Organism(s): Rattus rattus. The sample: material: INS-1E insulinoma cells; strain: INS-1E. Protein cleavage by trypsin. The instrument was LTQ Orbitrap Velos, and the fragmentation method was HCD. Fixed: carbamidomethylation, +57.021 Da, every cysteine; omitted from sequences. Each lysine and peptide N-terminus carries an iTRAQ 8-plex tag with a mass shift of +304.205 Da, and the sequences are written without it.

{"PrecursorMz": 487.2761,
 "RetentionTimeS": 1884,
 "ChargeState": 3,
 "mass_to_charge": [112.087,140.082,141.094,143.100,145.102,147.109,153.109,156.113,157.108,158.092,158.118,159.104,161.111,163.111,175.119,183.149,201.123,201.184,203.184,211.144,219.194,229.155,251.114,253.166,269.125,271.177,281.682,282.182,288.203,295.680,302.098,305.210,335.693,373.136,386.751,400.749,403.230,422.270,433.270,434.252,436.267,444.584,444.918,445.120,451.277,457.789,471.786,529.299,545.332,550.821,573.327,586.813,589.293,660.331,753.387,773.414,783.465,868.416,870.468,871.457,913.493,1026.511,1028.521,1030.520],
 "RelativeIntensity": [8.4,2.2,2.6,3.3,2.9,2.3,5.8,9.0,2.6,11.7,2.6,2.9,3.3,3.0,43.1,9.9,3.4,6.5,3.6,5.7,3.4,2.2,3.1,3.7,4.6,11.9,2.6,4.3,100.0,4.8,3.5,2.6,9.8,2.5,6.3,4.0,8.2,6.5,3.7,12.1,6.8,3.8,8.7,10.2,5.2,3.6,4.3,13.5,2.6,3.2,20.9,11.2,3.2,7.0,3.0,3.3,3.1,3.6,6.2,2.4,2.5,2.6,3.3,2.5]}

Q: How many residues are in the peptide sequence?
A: 10 residues.

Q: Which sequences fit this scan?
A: ERPLAADDLR
Probability correct: 99%

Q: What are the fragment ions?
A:
175.119 y1
288.203 y2
403.230 y3
589.293 y5
660.331 y6
773.414 y7
870.468 y8
434.252 b1
295.680 b2++
400.749 b4++
436.267 b5++
471.786 b6++
529.299 b7++
586.813 b8++
157.108 y1-H2O
158.092 y1-NH3
271.177 y2-NH3
573.327 b2-NH3
335.693 b3-NH3++
783.465 b4-NH3
183.149 PL-CO internal
211.144 PL internal
282.182 PLA internal
302.098 ADD internal
373.136 AADD internal
112.087 immonium R-NH3
305.210 intact tag

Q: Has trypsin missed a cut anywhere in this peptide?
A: None were missed.

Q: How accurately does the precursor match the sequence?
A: With a calculated m/z of 487.2772, the error comes to -2.2 ppm.